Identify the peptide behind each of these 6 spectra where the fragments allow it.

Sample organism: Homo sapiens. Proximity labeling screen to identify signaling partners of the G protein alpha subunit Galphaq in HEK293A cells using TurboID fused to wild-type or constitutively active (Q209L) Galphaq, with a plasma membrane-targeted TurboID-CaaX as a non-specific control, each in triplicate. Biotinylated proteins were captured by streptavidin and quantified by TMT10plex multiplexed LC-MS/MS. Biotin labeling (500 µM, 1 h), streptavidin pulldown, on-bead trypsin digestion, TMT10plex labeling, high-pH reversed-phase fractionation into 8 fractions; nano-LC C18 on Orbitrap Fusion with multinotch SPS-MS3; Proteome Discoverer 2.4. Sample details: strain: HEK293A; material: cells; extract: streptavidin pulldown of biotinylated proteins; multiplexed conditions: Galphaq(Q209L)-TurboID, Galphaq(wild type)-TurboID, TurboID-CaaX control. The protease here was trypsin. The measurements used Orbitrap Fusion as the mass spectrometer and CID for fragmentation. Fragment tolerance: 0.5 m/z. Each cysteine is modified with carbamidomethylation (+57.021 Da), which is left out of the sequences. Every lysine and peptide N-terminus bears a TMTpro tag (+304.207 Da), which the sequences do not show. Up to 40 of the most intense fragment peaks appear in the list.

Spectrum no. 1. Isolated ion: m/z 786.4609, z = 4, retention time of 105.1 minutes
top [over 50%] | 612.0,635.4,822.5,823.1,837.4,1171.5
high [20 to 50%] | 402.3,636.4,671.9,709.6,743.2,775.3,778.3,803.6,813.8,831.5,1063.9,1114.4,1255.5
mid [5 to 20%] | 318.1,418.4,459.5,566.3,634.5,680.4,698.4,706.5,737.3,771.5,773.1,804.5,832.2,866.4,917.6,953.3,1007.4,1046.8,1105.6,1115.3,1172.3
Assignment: no confident match

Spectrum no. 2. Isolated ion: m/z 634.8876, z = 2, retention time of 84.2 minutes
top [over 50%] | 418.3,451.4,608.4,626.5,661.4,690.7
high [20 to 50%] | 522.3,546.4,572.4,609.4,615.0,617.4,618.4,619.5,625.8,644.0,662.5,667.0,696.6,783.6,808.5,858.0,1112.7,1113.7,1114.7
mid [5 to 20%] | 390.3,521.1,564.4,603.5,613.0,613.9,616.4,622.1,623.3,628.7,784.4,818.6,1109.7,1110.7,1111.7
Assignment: GVFPLLYR (55%); none of these (45%)
Fragment ions: y3 = 451.4; y4 = 564.4; b3 = 608.4; b3 isotope = 609.4; parent-H2O 2+ = 625.8; y5 = 661.4; y5 isotope = 662.5; y6 = 808.5; b5 = 818.6

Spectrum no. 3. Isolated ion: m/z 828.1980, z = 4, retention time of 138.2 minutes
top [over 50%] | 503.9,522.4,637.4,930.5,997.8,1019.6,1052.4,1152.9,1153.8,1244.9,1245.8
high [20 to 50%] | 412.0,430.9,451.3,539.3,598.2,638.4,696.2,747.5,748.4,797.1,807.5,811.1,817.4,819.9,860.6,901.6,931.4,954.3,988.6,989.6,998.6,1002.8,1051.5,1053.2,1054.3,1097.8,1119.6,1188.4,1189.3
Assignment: unknown

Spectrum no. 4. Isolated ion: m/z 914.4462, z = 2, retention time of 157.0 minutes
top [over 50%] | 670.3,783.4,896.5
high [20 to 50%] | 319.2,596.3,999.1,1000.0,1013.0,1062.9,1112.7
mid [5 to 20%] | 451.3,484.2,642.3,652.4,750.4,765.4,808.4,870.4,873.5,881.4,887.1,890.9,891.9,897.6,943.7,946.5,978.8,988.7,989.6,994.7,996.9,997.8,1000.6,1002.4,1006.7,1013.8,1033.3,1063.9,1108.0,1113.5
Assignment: none found

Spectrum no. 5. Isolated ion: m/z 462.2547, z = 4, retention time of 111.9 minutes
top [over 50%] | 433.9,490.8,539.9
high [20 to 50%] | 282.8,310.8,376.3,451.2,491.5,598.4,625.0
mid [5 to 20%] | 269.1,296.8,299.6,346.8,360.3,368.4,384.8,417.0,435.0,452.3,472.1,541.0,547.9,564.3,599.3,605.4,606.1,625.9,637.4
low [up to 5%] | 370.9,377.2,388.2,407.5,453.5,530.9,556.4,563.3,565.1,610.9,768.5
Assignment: no confident match

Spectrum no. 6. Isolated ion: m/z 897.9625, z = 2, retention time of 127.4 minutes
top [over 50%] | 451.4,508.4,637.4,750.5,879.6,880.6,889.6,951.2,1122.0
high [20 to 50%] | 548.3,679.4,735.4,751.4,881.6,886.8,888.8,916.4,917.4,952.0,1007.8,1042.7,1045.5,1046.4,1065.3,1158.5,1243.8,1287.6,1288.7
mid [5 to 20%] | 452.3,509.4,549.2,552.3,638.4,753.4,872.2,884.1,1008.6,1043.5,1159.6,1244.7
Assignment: unknown